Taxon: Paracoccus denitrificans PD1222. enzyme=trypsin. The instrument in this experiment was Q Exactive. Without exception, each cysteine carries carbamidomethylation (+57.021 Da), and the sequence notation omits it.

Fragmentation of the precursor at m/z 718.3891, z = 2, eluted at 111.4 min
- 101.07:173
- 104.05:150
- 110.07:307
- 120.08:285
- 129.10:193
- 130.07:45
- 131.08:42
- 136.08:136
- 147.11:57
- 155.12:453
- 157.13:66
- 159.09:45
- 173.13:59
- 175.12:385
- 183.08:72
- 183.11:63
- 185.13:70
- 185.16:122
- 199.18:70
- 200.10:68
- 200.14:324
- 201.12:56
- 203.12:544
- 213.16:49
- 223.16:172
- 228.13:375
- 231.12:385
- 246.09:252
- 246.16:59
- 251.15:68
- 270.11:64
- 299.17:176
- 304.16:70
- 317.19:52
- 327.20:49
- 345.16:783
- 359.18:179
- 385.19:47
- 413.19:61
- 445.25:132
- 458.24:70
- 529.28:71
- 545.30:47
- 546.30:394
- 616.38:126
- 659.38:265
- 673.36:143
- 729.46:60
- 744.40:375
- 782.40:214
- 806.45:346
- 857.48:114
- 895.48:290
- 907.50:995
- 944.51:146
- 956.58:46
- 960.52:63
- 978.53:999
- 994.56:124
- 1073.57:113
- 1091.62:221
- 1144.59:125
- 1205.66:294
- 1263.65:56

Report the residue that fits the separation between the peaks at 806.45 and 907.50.
The gap amounts to 101.05; the matching residue is threonine (T) at residue mass 101.05.

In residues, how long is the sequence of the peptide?
It has 13 residues.

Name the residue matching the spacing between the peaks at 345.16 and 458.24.
The step is 113.08; leucine or isoleucine (L/I) has residue mass 113.08 and matches it.

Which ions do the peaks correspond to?
Q immonium at 101.07, M immonium at 104.05, F immonium at 120.08, internal LA-28 at 157.13, y1 at 175.12, internal LA at 185.13, internal QA at 200.10, internal NL-28 at 200.14, a2 at 203.12, internal NL at 228.13, b2 at 231.12, internal MN at 246.09, y2 at 246.16, internal NLA at 299.17, y3 at 317.19, b3 at 345.16, internal MNL at 359.18, y4 at 445.25, b4 at 458.24, b5 at 529.28, y5 at 546.30, y6 at 659.38, y7 at 806.45, y8 at 907.50, y9-18 at 960.52, y9 at 978.53, y10 at 1091.62, y11 at 1205.66

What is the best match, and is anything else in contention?
VMNLATFLTQAAR (confidence 0.99)

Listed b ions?
b2, b3, b4 and b5.

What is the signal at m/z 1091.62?
The peak at m/z 1091.62 comes from y10, that is, the last 10 residues (LATFLTQAAR), charge 1+.

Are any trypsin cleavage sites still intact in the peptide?
Missed sites: 0.